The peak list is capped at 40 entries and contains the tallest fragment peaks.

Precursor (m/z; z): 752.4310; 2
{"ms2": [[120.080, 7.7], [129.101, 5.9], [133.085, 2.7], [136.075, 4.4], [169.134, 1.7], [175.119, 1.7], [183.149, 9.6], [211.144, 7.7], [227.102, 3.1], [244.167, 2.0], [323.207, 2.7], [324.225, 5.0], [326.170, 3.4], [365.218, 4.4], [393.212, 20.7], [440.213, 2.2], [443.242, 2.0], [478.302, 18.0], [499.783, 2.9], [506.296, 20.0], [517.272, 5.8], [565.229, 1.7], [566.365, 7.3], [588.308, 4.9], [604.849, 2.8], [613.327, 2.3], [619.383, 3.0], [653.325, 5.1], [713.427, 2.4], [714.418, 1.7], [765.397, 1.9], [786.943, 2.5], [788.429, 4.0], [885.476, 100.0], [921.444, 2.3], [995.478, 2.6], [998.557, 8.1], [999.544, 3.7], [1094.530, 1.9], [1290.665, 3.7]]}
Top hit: [Gln->pyro-Glu]-QLAPLLPSLAPSSAR (prob. 99%)
PTMs: cyclisation to pyroglutamate on the N-terminus
Monoisotopic mass: 1502.8457 Da
Precursor error: +1.2 ppm
Intensity explained: 75%
Bond coverage: 8 of 14
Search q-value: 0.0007
Taxon: Homo sapiens
Precursor neutral mass: 1502.847 Da
Assigned peaks: 175.119 (y1) | 517.272 (y5) | 588.308 (y6) | 788.429 (y8) | 885.476 (y9) | 443.242 (y9 2+) | 998.557 (y10) | 499.783 (y10 2+) | 604.849 (y12 2+) | 393.212 (b4) | 506.296 (b5) | 619.383 (b6) | 365.218 (a4) | 478.302 (a5) | 183.149 (int. PL-CO) | 211.144 (int. PL) | 324.225 (int. PLL)

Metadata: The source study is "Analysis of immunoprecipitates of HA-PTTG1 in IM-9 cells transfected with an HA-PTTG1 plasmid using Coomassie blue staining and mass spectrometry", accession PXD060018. The sample comes from Homo sapiens. Conditions of this sample: strain: IM-9; material: cells; genotype: overexpression of HA-PTTG1; treatment: anti-HA immunoprecipitation (bait HA-PTTG1); extract: anti-HA agarose immunoprecipitate, SDS-PAGE gel bands. Digestion of the proteins employed trypsin. Spectra were recorded on LTQ Orbitrap using HCD fragmentation.